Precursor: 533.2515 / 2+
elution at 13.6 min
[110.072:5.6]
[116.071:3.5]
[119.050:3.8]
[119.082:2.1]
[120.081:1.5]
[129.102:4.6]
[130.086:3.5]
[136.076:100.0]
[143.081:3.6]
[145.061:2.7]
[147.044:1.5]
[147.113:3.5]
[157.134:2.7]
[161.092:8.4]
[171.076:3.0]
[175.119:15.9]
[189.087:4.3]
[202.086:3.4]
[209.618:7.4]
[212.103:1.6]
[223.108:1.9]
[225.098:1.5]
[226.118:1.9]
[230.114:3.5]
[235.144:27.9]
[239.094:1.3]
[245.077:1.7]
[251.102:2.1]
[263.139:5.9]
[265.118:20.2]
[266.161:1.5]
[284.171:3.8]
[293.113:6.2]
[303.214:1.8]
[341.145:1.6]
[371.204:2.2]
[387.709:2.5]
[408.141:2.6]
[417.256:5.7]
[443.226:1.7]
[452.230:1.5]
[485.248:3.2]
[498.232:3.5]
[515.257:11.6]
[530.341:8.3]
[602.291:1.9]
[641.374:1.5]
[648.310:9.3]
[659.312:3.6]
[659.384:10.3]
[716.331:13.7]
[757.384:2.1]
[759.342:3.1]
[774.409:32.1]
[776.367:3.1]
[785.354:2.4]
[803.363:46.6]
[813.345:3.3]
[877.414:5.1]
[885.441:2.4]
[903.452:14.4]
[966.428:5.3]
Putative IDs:
#1 TSTQYNSHK: 0.98
PTMs: none
Formula: C44H68N14O17
Bonds covered: 7 of 8
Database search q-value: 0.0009
Precursor neutral mass: 1064.488 Da
Termini: one end was not made by the enzyme
Identified fragments:
[110.072:5.6] [immonium H]
[116.071:3.5] [?]
[119.050:3.8] [?]
[119.082:2.1] [?]
[120.081:1.5] [?]
[129.102:4.6] [y1-H2O+]
[130.086:3.5] [y1-NH3+]
[136.076:100.0] [immonium Y]
[143.081:3.6] [?]
[145.061:2.7] [?]
[147.044:1.5] [?]
[147.113:3.5] [y1+]
[157.134:2.7] [?]
[161.092:8.4] [a2+]
[171.076:3.0] [b2-H2O+]
[175.119:15.9] [?]
[189.087:4.3] [b2+]
[202.086:3.4] [?]
[209.618:7.4] [?]
[212.103:1.6] [?]
[223.108:1.9] [?]
[225.098:1.5] [?]
[226.118:1.9] [?]
[230.114:3.5] [?]
[235.144:27.9] [?]
[239.094:1.3] [?]
[245.077:1.7] [?]
[251.102:2.1] [?]
[263.139:5.9] [?]
[265.118:20.2] [?]
[266.161:1.5] [y2-H2O+]
[284.171:3.8] [y2+]
[293.113:6.2] [?]
[303.214:1.8] [?]
[341.145:1.6] [?]
[371.204:2.2] [y3+]
[387.709:2.5] [?]
[408.141:2.6] [?]
[417.256:5.7] [?]
[443.226:1.7] [?]
[452.230:1.5] [?]
[485.248:3.2] [y4+]
[498.232:3.5] [?]
[515.257:11.6] [?]
[530.341:8.3] [?]
[602.291:1.9] [?]
[641.374:1.5] [?]
[648.310:9.3] [y5+]
[659.312:3.6] [?]
[659.384:10.3] [?]
[716.331:13.7] [?]
[757.384:2.1] [?]
[759.342:3.1] [y6-NH3+]
[774.409:32.1] [?]
[776.367:3.1] [y6+]
[785.354:2.4] [?]
[803.363:46.6] [?]
[813.345:3.3] [?]
[877.414:5.1] [y7+]
[885.441:2.4] [?]
[903.452:14.4] [?]
[966.428:5.3] [?]

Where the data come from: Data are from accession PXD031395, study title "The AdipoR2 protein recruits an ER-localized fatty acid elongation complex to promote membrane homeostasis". Organisms in this study: Caenorhabditis elegans and Homo sapiens. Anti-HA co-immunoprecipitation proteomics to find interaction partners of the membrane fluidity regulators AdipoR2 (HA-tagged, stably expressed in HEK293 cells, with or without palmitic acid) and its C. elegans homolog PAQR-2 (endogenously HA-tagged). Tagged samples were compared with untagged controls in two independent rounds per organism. Recorded for this sample: strain: HEK293; material: cells; genotype: HA::AdipoR2 stable expression; extract: anti-HA immunoprecipitate; method: Q Exactive HF, HCD. The sample was digested using trypsin. The method of fragmentation was HCD.